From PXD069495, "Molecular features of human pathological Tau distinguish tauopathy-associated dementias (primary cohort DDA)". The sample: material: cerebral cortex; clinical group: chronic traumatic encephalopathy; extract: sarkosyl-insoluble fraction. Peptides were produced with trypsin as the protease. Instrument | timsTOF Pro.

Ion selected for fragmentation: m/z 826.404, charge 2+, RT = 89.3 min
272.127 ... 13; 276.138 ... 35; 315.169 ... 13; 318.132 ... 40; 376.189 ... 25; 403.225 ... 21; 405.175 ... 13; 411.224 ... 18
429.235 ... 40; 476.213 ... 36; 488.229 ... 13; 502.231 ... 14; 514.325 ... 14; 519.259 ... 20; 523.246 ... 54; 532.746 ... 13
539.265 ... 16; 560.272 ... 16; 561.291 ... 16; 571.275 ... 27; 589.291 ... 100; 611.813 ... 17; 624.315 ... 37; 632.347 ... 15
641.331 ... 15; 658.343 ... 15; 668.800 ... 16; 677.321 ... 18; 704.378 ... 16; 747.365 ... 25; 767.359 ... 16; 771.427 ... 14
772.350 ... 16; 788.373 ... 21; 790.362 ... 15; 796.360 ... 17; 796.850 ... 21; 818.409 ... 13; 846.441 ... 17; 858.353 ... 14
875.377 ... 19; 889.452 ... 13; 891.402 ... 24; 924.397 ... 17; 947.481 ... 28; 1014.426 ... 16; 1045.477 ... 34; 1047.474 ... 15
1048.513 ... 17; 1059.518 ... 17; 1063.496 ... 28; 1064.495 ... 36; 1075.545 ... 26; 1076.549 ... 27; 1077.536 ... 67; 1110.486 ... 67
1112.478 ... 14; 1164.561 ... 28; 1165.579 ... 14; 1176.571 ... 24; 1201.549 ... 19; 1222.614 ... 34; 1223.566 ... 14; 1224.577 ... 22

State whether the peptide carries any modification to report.
Yes, list propionamide on C3.

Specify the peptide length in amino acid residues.
15 residues in total.

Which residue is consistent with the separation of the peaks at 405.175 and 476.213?
Between the peaks lies a gap of 71.038, matching alanine (A), for which the residue mass is 71.037.

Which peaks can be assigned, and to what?
276.138 y2 +AW, 405.175 y3 +E, 476.213 y4 +A, 589.291 b5, 790.362 b7 +SN, 891.402 b8 +T, 1063.496 b10 +TA, 1176.571 b11 +I, 571.275 b5-H2O, 772.350 b7-H2O, 1045.477 b10-H2O, 561.291 a5, 272.127 AEA internal, 315.169 LSN internal, 1064.495 b10 isotope

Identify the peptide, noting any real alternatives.
1) AVC[+71.0371]MLSNTTAIAEAW [0.99]

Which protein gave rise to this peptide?
Tubulin alpha-1A chain (TUBA1A, Q71U36), residues 374 to 388 (not unique: other genes encoding it, 5).

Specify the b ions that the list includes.
b5, b7, b8, b10 and b11.